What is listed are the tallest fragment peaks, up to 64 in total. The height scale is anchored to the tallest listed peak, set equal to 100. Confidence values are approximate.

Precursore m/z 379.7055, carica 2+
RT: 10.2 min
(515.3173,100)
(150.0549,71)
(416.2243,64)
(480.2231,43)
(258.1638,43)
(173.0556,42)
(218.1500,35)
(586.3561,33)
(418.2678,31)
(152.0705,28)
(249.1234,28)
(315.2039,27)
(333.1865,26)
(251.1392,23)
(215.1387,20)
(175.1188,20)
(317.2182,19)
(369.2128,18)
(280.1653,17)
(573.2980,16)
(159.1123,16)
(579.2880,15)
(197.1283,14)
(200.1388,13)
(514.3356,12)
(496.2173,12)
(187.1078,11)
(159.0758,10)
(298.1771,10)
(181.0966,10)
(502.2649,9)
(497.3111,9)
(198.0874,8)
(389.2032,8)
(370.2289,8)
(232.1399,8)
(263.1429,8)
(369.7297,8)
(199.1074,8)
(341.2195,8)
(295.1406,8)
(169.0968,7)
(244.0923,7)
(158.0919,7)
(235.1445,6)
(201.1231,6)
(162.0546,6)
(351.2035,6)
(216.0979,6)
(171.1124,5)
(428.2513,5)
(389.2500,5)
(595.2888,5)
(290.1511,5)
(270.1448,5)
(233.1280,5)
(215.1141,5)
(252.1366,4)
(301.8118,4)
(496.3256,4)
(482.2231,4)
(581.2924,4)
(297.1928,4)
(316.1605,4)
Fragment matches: y2 (218.1500), y3 (317.2182), y4 (418.2678), y5 (515.3173), y5^2 (258.1638), y6 (586.3561), b2 (173.0556), b3 (244.0923), y2-18 (200.1388), y2-17 (201.1231), y5-18 (497.3111), a3 (216.0979), internal APT-18 (252.1366), internal APT (270.1448), internal PTV-18 (280.1653), internal PTV (298.1771), internal APTV (369.2128)
Peptide: GDAPTVAK, probability 99%
Mods: none; Elemental formula: C32H55N9O12; Order not shown by the fragments: G1-D2, A7-K8

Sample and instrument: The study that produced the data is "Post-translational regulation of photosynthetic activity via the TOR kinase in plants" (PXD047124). The sample was obtained from Nicotiana benthamiana. Proteins were digested with trypsin. Instrument: Q Exactive; fragmentation: HCD.